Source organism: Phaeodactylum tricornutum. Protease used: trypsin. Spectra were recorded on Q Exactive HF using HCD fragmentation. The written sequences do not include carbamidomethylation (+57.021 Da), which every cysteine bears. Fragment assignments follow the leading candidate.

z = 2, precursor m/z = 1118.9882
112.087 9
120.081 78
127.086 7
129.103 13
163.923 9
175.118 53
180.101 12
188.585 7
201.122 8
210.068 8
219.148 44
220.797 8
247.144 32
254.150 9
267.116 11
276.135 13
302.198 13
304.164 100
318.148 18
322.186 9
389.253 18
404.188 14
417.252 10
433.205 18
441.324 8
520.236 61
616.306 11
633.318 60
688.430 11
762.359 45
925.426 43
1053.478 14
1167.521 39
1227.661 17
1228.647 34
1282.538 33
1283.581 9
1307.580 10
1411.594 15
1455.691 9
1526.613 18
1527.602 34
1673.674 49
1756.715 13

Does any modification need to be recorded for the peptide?
Yes. The peptide carries the following: oxidation on M5.

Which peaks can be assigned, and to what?
- 304.164: b3
- 120.081: imm(F)
- 520.236: y4
- 633.318: y5
- 175.118: y1
- 1673.674: y13
- 762.359: y6
- 219.148: a2
- 925.426: y7
- 1167.521: y9
- 1282.538: y10
- 247.144: b2
- 389.253: a4
- 1526.613: y12
- 433.205: y3
- 318.148: internal GLM(+15.99)
- 1411.594: y11
- 1053.478: y8
- 1756.715: y14-CH4SO
- 417.252: b4
- 112.087: imm(R-NH3)
- 201.122: internal LS

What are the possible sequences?
- FVGLM(+15.99)FDEDNQYELSEER [near certain]